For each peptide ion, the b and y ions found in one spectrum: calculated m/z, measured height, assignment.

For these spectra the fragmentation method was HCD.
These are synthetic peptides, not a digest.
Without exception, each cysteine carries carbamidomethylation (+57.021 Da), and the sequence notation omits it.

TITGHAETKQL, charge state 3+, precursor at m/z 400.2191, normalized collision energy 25
<peaks>
132.102:20 y1
215.139:120 b2
260.160:60 y2
388.255:10 y3
413.725:180 y7^2
442.235:60 y8^2
470.248:30 b9^2
489.303:30 y4
492.759:999 y9^2
549.301:130 y10^2
618.346:10 y5
689.383:60 y6
</peaks>

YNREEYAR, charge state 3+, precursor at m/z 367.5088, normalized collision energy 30
<peaks>
175.119:210 y1
246.156:150 y2
409.219:180 y3
412.206:140 y6^2
434.215:10 b3
469.228:999 y7^2
538.262:60 y4
563.257:20 b4
667.305:70 y5
692.300:50 b5
</peaks>

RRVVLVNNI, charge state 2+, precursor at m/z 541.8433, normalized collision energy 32
<peaks>
132.102:84 y1
246.145:239 y2
256.177:56 b4^2
312.719:239 b5^2
360.188:464 y3
362.253:310 b6^2
412.278:42 b3
419.275:605 b7^2
459.256:56 y4
476.296:999 b8^2
511.346:42 b4
624.430:98 b5
723.499:197 b6
837.542:225 b7
926.578:42 y8
951.585:70 b8
</peaks>

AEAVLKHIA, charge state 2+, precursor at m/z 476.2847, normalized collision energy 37
<peaks>
201.087:999 b2
203.139:130 y2
272.124:370 b3
291.192:40 y5^2
340.198:569 y3
340.726:70 y6^2
371.193:70 b4
376.245:50 y7^2
431.761:60 b8^2
440.766:20 y8^2
468.293:180 y4
484.277:30 b5
581.377:220 y5
680.445:90 y6
749.430:20 b7
751.482:120 y7
880.525:20 y8
</peaks>

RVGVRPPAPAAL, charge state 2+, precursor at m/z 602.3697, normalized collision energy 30
<peaks>
132.102:344 y1
203.139:276 y2
256.177:57 b2
371.229:964 y4
417.259:586 b8^2
501.304:195 b10^2
536.822:735 b11^2
568.368:700 b5
636.372:999 y7
792.473:115 y8
948.562:390 y10
1047.631:723 y11
</peaks>

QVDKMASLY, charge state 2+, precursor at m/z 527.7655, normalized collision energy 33
<peaks>
182.081:999 y1
228.134:40 b2
295.165:190 y2
437.229:30 b8^2
584.275:50 y5
602.297:40 b5
673.334:30 b6
760.366:130 b7
827.397:170 y7
873.450:30 b8
</peaks>

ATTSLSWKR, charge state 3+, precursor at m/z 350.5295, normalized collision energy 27
<peaks>
173.092:170 b2
175.119:150 y1
245.150:10 y3^2
288.666:90 y4^2
303.214:120 y2
345.208:220 y5^2
388.724:450 y6^2
439.248:579 y7^2
489.293:250 y3
489.772:170 y8^2
576.325:999 y4
689.409:500 y5
776.441:599 y6
877.489:30 y7
</peaks>

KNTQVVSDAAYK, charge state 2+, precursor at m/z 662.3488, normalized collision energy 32
<peaks>
147.113:620 y1
243.145:378 b2
310.176:923 y2
335.698:45 b6^2
344.193:151 b3
379.214:15 b7^2
381.213:287 y3
436.727:76 b8^2
452.250:741 y4
472.251:166 b4
507.764:30 b10^2
567.277:151 y5
571.320:242 b5
589.296:61 b11^2
654.309:999 y6
670.388:227 b6
753.378:848 y7
757.420:45 b7
852.446:620 y8
872.447:333 b8
943.484:197 b9
980.505:318 y9
1014.521:560 b10
1081.552:681 y10
1177.585:197 b11
1195.595:635 y11
</peaks>

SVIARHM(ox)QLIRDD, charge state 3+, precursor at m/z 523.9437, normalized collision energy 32
<peaks>
134.045:30 y1
187.108:210 b2
300.192:20 b3
332.698:30 b6^2
405.173:20 y3
406.216:20 b7^2
453.721:30 y7^2
470.245:20 b8^2
518.257:70 y4
522.251:20 y8^2
527.330:20 b5
600.301:60 y9^2
631.341:70 y5
635.820:430 y10^2
661.380:100 b11^2
664.389:50 b6
692.362:999 y11^2
741.896:20 y12^2
759.400:40 y6
906.435:30 y7
</peaks>

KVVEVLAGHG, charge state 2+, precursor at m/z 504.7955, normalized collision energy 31
<peaks>
213.098:169 y2
228.171:144 b2
270.120:169 y3
327.239:72 b3
341.157:193 y4
454.241:205 y5
467.279:156 b9^2
553.309:193 y6
682.352:253 y7
781.420:999 y8
796.493:132 b8
880.489:265 y9
</peaks>

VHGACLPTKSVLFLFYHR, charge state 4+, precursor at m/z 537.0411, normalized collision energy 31
<peaks>
156.593:20 y2^2
175.119:220 y1
237.135:340 b2
238.124:60 y3^2
294.156:20 b3
311.658:180 y4^2
312.178:180 y2
365.193:90 b4
368.200:90 y5^2
441.735:10 y6^2
475.241:629 y3
498.277:20 y7^2
525.224:100 b5
526.271:100 b10^2
575.805:80 b11^2
591.327:50 y9^2
622.310:999 y4
632.348:649 b12^2
638.308:340 b6
705.882:110 b13^2
735.394:330 y5
754.425:110 y12^2
762.424:20 b14^2
836.408:40 b8
882.462:180 y6
995.546:70 y7
1181.647:20 y9
</peaks>

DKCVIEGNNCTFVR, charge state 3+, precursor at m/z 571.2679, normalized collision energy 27
<peaks>
175.119:450 y1
244.129:120 b2
261.655:30 y4^2
274.187:260 y2
308.660:40 b5^2
341.671:90 y5^2
373.181:120 b6^2
398.692:140 y6^2
401.692:30 b7^2
404.160:140 b3
421.256:639 y3
455.714:60 y7^2
458.713:20 b8^2
484.224:50 y8^2
503.228:679 b4
515.735:150 b9^2
522.303:999 y4
548.746:80 y9^2
595.750:80 b10^2
605.288:70 y10^2
616.312:490 b5
682.334:579 y5
745.355:190 b6
796.377:290 y6
802.376:100 b7
910.420:50 y7
916.419:90 b8
967.441:180 y8
1030.462:60 b9
1096.484:80 y9
</peaks>

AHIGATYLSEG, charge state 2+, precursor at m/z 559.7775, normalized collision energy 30
<peaks>
205.082:200 y2
209.103:260 b2
292.114:410 y3
322.187:200 b3
357.682:80 b7^2
379.209:80 b4
405.198:30 y4
414.224:60 b8^2
450.246:190 b5
457.740:80 b9^2
551.294:430 b6
714.357:999 b7
827.441:599 b8
914.473:280 b9
</peaks>